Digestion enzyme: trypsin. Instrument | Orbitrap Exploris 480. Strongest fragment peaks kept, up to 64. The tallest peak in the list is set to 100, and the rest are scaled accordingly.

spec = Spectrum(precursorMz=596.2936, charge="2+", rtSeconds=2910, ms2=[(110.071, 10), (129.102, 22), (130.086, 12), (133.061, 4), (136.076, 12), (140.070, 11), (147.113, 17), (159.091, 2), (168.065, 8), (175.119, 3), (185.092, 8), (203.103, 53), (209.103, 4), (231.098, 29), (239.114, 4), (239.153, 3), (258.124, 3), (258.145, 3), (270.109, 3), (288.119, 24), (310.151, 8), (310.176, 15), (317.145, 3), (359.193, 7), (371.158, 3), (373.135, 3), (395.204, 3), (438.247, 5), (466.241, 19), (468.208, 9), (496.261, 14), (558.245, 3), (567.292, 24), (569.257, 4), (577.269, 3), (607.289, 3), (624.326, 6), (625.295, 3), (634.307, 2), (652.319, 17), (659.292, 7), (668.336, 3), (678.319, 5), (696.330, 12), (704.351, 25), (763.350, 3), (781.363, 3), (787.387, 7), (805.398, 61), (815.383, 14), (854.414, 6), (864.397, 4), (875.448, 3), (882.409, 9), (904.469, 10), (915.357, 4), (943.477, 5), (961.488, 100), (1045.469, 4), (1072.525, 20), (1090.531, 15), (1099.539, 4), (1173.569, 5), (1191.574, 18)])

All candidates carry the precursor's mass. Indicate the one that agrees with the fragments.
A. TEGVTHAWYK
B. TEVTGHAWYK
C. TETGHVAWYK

Choose A, TEGVTHAWYK. A count of matched b and y ions gives 14 for A, 12 for B and 11 for C.

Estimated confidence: near certain, 99%
Marked peaks: y8 (961.488) | y6 (805.398) | a2 (203.103) | b2 (231.098) | y5 (704.351) | b3 (288.119) | y4 (567.292) | y1-H2O (129.102) | y9-H2O (1072.525) | precursor (1191.574) | y1 (147.113) | y9 (1090.531) | y2 (310.176) | immonium Y (136.076) | b7 (696.330) | y1-NH3 (130.086) | y7 (904.469) | immonium H (110.071) | b8 (882.409) | internal THA (310.151) | y6-H2O (787.387) | a8 (854.414) | b7-H2O (678.319) | y8-H2O (943.477) | b9 (1045.469) | internal TH (239.114) | b8-H2O (864.397) | internal HA (209.103) | b6-H2O (607.289) | internal AW (258.124) | a7 (668.336) | internal HAWY (558.245) | b3-H2O (270.109) | internal GVTH (395.204) | internal GVT (258.145) | b6 (625.295) | immonium W (159.091)